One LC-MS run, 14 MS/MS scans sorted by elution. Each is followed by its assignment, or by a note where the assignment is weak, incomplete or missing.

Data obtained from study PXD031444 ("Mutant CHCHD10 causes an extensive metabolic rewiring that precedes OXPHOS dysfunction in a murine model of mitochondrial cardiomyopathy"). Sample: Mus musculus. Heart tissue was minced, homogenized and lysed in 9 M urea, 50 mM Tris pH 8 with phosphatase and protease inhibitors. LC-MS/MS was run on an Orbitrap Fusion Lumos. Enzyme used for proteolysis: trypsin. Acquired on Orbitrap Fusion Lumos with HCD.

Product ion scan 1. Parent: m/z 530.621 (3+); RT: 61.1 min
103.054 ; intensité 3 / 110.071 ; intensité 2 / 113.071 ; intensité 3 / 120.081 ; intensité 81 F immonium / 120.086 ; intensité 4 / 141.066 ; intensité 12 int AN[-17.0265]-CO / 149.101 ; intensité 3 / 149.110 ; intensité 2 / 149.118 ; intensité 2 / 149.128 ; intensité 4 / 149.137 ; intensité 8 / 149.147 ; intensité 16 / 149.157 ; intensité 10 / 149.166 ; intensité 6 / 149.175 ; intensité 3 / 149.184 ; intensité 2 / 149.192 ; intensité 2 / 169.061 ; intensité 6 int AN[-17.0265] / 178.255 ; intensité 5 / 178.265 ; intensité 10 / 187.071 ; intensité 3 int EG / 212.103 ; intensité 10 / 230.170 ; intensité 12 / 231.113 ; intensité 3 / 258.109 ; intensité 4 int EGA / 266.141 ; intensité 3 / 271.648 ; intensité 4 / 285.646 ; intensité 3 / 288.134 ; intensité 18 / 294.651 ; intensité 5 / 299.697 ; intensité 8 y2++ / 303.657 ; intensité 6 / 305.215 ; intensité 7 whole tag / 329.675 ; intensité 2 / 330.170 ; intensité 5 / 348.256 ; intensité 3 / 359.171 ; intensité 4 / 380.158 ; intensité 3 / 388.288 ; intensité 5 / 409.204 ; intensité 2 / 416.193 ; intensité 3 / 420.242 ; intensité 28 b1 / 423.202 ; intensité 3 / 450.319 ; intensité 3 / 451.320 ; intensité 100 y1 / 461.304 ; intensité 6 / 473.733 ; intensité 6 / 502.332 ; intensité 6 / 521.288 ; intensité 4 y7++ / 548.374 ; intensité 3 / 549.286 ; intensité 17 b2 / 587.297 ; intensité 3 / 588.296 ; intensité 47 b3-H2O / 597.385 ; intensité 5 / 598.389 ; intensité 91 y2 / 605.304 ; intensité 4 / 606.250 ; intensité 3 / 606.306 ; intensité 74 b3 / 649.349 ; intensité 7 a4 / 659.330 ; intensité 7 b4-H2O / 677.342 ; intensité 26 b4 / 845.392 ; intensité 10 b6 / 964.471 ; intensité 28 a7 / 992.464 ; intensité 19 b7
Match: [+304.2071]-DEGAN[-17.0265]AFFK[+304.2071]
Certainty: 75%

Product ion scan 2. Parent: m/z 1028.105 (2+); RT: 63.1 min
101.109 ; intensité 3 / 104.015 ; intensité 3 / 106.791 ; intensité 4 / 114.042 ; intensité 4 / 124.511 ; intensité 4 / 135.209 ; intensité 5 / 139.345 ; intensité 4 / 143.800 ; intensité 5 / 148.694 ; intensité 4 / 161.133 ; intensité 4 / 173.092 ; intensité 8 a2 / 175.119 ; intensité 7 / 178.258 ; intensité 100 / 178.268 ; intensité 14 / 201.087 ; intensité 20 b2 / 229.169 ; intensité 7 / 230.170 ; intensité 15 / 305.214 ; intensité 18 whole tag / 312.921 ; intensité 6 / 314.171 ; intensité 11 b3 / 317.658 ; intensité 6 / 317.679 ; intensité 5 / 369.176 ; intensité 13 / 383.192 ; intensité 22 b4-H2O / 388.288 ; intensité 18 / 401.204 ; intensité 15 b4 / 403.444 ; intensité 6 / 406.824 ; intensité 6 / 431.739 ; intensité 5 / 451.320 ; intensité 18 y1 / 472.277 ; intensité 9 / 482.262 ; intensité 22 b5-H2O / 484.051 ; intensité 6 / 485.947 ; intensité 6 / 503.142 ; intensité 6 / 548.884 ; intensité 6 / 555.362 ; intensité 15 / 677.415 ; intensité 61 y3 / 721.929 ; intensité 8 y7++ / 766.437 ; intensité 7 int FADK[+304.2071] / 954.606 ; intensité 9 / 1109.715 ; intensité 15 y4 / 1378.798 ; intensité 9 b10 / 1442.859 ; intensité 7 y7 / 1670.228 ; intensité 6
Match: AELSVIFADK[+304.2071]PEK[+304.2071]
Certainty: 99%

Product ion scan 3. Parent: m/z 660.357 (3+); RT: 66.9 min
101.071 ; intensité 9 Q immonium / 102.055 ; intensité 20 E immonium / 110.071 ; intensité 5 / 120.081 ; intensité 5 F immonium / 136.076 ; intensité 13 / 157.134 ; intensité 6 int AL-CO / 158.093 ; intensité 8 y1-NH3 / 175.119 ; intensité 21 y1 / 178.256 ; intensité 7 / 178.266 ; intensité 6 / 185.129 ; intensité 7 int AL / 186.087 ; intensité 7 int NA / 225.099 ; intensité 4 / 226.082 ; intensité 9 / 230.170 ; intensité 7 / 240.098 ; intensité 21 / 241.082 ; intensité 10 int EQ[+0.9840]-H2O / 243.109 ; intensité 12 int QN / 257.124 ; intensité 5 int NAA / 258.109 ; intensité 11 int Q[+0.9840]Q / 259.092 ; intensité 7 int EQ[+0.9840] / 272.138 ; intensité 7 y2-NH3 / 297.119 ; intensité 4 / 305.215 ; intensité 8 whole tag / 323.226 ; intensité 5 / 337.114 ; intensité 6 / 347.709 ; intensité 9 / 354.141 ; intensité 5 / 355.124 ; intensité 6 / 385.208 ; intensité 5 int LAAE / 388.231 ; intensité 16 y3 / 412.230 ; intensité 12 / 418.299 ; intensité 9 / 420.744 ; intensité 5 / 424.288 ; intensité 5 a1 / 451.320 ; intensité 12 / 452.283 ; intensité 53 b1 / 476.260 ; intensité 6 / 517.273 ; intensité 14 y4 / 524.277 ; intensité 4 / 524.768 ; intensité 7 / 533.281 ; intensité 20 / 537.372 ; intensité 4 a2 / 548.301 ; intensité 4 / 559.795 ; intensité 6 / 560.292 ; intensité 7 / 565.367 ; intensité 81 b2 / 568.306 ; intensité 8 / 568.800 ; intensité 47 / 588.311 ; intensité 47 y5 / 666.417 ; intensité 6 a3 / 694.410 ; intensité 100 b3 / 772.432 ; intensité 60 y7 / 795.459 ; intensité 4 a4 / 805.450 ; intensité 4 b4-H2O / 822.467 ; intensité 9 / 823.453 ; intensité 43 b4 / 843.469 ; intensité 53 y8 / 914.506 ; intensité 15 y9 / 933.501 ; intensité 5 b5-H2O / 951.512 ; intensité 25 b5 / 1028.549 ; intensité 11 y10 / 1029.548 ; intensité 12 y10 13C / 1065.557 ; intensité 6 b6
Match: [+304.2071]-FLEQ[+0.9840]QNAALAAEVNR
Certainty: 95%

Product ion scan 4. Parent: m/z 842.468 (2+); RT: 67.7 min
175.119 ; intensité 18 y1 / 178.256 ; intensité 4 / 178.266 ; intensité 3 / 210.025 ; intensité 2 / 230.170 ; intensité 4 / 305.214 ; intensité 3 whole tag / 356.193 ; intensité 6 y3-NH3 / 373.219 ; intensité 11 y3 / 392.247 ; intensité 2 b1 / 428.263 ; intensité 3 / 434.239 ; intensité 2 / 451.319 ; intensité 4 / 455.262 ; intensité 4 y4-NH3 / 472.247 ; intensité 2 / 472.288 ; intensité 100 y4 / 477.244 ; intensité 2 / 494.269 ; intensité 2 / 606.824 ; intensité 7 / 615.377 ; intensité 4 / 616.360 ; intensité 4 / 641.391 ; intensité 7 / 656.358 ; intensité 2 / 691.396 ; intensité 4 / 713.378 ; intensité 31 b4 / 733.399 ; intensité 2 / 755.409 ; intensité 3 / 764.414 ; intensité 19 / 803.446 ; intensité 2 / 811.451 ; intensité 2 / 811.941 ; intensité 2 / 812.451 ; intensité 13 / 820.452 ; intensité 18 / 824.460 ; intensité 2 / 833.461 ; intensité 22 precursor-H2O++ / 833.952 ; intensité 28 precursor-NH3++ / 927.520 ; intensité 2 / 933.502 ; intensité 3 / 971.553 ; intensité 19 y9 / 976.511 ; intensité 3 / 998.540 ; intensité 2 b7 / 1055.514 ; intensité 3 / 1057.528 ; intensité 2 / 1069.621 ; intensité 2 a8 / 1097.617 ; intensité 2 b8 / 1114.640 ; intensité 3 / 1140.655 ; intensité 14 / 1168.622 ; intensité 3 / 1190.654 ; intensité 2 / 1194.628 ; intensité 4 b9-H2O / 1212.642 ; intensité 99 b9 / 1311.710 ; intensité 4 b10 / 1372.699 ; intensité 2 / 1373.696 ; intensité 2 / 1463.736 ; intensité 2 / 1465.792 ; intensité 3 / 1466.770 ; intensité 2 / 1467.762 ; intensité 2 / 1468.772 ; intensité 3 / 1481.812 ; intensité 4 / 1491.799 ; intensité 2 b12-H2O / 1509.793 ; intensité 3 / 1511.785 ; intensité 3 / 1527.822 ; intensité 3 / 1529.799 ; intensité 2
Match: [+304.2071]-SLADLTAVDVPTR and a sodium ion in place of a proton (+21.982 Da), position not fixed by the fragments
Certainty: 90%

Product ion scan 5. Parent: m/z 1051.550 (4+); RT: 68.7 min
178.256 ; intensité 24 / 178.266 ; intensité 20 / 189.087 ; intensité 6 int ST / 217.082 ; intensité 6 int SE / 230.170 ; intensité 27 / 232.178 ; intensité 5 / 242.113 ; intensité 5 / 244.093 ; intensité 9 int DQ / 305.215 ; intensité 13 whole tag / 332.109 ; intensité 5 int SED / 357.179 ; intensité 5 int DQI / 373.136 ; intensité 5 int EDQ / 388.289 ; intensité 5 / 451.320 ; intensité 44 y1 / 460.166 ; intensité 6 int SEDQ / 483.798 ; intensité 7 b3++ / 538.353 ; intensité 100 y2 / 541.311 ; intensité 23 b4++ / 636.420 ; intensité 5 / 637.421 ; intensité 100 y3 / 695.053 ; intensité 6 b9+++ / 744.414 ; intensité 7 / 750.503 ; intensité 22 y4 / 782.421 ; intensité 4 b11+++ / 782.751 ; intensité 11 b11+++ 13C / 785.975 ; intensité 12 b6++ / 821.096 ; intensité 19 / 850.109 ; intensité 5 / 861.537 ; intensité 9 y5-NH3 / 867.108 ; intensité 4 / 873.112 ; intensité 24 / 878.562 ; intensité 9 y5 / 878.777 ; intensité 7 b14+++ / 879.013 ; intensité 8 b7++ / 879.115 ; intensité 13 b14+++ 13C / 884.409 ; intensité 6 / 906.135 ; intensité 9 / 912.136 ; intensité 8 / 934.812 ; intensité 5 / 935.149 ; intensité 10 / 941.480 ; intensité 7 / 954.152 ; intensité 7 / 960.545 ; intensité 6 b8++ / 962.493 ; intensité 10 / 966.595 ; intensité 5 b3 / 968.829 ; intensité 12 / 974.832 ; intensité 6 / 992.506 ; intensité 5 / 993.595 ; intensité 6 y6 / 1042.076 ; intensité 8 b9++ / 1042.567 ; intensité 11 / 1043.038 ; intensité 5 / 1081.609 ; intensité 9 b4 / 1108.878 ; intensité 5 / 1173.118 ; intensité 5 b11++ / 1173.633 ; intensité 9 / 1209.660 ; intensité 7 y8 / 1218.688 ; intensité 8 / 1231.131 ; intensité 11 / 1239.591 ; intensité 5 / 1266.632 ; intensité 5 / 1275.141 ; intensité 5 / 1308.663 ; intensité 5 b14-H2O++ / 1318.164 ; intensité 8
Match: [+304.2071]-NK[+304.2071]DDGK[+304.2071]WYYFDDSSVSTASEDQIVSK[+304.2071] isolated at M+2
Certainty: 99%

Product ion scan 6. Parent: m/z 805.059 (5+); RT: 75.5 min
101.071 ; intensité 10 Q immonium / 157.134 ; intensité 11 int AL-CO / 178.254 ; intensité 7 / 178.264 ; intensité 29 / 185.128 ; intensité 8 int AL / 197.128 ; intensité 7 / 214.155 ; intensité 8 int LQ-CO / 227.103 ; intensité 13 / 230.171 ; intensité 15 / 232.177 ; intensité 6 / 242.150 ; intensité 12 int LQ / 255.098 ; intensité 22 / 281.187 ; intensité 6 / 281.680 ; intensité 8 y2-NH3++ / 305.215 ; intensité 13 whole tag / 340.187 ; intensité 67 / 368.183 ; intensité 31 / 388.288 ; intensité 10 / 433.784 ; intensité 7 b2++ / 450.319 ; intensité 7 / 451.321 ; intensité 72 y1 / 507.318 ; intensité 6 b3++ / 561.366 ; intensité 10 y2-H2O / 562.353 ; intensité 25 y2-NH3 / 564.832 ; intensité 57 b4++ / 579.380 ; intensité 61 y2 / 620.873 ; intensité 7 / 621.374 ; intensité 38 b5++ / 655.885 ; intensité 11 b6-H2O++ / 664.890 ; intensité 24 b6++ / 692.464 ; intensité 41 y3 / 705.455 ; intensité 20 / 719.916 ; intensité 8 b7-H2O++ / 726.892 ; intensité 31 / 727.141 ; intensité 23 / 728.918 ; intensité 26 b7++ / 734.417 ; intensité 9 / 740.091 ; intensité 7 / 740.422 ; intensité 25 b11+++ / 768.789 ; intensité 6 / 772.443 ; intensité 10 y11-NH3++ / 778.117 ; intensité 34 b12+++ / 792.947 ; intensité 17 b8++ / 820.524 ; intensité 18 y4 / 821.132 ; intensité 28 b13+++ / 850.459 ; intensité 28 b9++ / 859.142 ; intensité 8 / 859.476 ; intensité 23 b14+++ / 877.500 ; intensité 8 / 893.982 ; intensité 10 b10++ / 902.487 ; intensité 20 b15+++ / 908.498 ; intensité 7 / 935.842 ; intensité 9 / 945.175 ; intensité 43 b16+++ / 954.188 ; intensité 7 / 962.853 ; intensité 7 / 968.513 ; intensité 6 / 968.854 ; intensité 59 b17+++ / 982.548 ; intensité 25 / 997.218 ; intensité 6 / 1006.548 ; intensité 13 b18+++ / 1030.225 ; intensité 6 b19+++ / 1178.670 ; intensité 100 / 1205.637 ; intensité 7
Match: [+304.2071]-K[+304.2071]EFDISQQN[+0.9840]SK[+304.2071]IEDEQALALQLQK[+304.2071]
Certainty: 95%

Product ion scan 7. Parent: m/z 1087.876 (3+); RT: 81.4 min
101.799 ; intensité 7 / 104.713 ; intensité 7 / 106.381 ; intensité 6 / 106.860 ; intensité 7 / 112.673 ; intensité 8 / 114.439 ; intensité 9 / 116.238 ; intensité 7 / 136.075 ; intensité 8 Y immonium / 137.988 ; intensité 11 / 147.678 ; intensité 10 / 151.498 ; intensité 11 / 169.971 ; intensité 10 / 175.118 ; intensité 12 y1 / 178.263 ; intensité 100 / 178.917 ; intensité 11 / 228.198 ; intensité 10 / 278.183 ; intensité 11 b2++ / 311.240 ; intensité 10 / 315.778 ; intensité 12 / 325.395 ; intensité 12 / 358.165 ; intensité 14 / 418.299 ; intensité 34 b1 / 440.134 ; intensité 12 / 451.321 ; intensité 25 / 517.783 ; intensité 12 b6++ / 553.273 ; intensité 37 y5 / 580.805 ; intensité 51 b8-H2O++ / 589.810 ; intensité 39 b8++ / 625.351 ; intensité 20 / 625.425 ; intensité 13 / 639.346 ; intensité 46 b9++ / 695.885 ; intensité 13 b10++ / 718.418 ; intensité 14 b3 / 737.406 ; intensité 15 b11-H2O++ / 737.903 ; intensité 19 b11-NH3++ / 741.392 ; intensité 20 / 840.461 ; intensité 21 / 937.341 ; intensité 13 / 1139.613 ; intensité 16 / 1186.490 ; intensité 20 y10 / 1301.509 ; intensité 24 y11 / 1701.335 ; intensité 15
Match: [+304.2071]-IHYTNTSGVLTLEILDC[+57.0215]QTEDGGTYR isolated at M+1
Certainty: 90%

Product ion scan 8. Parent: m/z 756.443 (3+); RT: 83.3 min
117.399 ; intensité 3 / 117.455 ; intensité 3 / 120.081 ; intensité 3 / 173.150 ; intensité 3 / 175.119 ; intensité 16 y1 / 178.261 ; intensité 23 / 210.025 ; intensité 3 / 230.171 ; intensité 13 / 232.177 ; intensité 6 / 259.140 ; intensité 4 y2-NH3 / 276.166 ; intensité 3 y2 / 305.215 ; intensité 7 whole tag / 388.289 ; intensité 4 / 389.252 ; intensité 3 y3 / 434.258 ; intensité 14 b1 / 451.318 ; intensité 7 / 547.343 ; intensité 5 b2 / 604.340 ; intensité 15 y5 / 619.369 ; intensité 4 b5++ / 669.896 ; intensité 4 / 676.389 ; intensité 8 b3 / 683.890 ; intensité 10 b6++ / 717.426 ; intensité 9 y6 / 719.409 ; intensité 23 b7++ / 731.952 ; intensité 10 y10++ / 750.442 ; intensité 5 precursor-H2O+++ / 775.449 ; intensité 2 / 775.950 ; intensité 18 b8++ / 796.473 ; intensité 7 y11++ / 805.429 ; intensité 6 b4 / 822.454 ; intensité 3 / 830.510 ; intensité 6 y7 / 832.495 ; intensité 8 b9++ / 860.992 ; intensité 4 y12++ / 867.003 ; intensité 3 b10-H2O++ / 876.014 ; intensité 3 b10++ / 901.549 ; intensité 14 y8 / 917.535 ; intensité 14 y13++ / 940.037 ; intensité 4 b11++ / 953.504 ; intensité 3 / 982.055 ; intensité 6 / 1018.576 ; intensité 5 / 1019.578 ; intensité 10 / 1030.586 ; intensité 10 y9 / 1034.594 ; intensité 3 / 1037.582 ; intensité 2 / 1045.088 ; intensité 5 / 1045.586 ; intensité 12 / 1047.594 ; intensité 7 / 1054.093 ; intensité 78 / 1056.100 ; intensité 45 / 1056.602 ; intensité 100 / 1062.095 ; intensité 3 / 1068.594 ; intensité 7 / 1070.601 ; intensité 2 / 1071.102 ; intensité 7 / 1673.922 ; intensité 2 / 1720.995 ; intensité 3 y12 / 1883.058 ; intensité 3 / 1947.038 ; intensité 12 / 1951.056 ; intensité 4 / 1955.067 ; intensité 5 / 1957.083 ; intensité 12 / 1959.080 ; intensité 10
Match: [+304.2071]-Q[+0.9840]LEEK[+304.2071]EALISQLTR
Certainty: 99%

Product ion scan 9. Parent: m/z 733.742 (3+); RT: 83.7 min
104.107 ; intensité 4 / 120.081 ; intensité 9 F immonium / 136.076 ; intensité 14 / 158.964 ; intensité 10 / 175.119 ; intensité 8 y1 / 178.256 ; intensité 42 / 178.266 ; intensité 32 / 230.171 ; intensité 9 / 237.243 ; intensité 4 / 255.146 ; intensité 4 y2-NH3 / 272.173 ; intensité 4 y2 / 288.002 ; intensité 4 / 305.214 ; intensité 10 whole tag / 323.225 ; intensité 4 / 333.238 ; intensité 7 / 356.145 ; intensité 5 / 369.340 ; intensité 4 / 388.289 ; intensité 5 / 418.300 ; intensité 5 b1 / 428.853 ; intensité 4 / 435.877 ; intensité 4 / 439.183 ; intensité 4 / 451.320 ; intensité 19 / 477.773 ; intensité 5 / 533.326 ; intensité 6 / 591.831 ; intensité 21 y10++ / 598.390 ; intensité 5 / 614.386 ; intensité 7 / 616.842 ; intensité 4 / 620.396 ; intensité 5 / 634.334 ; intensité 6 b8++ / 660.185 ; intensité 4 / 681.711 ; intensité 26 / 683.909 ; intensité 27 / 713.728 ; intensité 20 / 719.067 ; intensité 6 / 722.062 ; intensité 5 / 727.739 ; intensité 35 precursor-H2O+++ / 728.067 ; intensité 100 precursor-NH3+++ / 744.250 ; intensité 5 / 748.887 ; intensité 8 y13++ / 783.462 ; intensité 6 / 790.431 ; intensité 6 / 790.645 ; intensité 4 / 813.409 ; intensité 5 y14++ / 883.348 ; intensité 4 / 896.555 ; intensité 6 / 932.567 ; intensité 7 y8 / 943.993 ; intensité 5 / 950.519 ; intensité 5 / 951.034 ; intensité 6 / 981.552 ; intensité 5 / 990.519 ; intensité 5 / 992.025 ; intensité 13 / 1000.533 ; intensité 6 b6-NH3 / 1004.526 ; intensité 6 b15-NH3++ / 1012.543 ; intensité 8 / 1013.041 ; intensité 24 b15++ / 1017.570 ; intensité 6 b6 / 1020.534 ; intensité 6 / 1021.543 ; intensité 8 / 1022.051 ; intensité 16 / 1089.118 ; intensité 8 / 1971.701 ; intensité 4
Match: [+304.2071]-LREGQEVEFLVTSLPR with a sodium ion in place of a proton (+21.982 Da); the site is not settled
Certainty: 35%

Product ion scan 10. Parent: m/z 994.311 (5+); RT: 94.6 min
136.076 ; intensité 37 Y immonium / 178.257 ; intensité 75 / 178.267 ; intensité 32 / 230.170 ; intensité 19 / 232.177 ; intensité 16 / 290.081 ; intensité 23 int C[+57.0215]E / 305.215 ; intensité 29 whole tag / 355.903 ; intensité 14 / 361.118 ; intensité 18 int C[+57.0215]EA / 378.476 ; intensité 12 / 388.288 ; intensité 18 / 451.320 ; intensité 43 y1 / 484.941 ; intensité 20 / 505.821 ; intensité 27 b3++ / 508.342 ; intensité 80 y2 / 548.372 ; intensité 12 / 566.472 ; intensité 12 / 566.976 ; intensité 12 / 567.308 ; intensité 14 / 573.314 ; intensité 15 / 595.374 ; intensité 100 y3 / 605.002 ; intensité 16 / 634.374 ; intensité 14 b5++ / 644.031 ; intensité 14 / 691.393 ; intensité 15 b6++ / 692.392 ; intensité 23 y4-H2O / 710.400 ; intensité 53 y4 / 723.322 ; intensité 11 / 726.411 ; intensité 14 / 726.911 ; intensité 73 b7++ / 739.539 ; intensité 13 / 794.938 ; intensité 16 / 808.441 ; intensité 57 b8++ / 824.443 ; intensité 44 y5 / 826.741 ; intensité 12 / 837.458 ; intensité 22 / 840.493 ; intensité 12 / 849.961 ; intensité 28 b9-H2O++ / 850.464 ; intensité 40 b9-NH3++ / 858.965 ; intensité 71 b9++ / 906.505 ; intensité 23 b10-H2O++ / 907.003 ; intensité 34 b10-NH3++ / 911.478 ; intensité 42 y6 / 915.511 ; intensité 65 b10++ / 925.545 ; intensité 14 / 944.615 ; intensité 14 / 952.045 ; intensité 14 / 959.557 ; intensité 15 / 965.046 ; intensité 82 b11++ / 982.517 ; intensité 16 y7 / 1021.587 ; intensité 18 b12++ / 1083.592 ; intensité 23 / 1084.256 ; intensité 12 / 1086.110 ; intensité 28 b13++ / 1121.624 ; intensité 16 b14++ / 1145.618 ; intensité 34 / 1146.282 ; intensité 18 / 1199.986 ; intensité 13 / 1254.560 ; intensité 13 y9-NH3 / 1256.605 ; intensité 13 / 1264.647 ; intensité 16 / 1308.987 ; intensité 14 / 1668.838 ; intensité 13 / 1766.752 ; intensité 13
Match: [+304.2071]-C[+57.0215]LK[+304.2071]EQNAYTLVIEAVK[+304.2071]TEDEGEYVC[+57.0215]EASNDSGK[+304.2071] isolated at M+1
Certainty: 90%

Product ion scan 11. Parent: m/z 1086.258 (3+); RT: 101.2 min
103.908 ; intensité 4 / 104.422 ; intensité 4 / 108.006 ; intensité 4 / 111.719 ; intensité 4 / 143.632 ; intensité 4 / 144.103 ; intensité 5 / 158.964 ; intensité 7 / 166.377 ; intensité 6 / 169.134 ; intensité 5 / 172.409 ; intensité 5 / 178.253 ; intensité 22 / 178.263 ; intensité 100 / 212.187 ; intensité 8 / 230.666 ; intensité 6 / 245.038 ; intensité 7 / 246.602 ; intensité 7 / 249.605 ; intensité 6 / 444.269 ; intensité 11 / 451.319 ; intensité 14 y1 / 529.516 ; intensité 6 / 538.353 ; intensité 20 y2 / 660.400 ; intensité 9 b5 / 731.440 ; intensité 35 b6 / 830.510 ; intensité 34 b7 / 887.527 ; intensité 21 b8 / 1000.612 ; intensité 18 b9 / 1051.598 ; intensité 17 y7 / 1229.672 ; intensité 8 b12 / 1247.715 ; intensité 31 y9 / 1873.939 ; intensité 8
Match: [+304.2071]-VAGAGAVGLGGDYDGVTMLPVGLEDVSK[+304.2071] isolated at M+1
Certainty: 90%

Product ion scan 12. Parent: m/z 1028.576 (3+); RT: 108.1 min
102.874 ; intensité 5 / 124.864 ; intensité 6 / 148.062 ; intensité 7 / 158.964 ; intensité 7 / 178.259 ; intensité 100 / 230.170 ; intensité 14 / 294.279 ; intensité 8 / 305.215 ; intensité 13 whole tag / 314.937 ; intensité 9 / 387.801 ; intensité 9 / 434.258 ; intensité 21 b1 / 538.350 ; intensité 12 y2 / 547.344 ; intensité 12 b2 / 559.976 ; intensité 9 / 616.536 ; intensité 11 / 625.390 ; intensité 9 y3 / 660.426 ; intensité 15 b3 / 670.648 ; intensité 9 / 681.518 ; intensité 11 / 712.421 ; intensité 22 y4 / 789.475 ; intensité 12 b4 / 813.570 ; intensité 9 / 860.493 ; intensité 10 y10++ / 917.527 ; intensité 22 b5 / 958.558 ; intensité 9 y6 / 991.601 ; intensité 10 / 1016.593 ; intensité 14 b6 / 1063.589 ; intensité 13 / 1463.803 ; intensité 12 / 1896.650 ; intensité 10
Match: [+304.2071]-ELLEQVAEFEK[+304.2071]AEFVSSSK[+304.2071] isolated at M+1
Certainty: 99%

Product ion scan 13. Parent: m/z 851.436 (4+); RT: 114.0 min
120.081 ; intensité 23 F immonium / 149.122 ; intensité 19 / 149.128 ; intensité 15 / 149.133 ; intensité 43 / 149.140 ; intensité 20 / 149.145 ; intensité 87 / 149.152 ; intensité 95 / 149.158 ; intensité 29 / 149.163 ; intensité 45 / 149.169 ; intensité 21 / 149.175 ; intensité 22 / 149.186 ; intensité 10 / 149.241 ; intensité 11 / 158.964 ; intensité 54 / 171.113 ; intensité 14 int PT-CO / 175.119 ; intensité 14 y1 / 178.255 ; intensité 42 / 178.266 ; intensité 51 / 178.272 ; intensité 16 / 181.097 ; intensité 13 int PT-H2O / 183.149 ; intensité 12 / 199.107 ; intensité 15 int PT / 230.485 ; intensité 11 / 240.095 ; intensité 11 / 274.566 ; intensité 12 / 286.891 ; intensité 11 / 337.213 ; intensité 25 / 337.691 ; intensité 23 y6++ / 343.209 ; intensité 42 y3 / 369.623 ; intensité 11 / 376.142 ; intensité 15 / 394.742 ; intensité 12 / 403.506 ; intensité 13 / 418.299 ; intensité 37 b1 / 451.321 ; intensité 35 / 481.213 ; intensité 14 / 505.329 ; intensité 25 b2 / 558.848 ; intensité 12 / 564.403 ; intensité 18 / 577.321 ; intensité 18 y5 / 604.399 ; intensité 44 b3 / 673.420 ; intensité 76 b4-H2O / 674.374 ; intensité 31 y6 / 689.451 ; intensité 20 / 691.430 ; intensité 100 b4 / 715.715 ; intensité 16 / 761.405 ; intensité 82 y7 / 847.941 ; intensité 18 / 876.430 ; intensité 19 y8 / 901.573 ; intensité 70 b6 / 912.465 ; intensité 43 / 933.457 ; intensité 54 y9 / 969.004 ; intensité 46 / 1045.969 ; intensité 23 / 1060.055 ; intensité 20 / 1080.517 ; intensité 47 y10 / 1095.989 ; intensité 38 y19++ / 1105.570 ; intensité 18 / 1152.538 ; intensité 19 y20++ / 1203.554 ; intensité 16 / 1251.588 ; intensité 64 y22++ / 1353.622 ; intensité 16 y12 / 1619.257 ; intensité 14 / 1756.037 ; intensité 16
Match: [+304.2071]-LSVSPLPTLTEDDELLC[+57.0215]LFGDSPPHPAR, carrying a sodium ion in place of a proton (+21.982 Da) at an undetermined site
Certainty: 90%

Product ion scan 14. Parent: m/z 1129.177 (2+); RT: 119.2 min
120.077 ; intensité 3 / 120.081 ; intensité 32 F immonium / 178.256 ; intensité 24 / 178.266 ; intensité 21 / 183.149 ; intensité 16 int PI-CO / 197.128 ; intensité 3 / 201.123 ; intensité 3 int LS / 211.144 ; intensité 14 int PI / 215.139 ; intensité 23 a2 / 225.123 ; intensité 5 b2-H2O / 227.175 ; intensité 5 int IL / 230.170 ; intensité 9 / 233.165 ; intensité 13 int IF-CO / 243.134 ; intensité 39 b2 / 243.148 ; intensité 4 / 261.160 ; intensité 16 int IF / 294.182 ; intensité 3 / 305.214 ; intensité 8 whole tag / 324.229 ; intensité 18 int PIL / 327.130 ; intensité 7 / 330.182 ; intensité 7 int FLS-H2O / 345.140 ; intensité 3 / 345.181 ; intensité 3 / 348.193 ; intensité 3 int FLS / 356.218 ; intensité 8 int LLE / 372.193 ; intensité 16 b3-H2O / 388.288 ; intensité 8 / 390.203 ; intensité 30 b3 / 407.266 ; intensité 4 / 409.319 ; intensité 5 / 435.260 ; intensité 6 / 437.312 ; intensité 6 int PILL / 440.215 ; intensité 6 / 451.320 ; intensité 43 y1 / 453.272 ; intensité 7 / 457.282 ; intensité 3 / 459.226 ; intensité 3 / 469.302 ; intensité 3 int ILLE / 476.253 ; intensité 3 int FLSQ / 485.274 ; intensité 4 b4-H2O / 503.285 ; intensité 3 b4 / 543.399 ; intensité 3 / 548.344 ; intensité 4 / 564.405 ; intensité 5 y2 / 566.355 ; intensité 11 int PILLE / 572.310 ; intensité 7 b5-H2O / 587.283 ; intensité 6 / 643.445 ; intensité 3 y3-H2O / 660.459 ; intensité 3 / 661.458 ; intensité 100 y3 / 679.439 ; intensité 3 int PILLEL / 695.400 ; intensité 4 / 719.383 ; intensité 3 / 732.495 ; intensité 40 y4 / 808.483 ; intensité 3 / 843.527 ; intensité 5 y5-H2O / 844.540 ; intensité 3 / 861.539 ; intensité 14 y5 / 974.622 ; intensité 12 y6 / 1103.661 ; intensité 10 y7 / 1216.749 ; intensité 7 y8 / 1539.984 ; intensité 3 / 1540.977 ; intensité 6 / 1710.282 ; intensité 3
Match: EIFLSQPILLELEAPLK[+304.2071]
Certainty: 99%